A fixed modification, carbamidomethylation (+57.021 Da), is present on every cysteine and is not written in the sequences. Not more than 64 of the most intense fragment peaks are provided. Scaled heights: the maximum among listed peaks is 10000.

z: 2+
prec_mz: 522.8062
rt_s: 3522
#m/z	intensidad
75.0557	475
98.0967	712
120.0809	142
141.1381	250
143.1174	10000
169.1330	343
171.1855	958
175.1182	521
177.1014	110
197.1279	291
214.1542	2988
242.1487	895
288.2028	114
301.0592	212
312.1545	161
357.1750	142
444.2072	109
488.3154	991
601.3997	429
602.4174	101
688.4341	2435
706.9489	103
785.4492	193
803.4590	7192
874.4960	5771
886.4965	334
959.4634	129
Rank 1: QLDISTVLR (tentative); or QLDISTVIR (tentative); or QLDSITVLR (doubtful)
Observed mass: 1043.598 Da
Annotation, taking the likeliest candidate:
803.4590,y7
214.1542,a2
688.4341,y6
488.3154,y4
242.1487,b2
175.1182,y1
785.4492,y7-H2O
357.1750,b3
288.2028,y2

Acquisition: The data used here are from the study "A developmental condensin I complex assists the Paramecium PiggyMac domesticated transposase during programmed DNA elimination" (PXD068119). The material is from Paramecium tetraurelia. The peptides come from proteins digested with trypsin. The spectra were recorded on timsTOF Pro 2.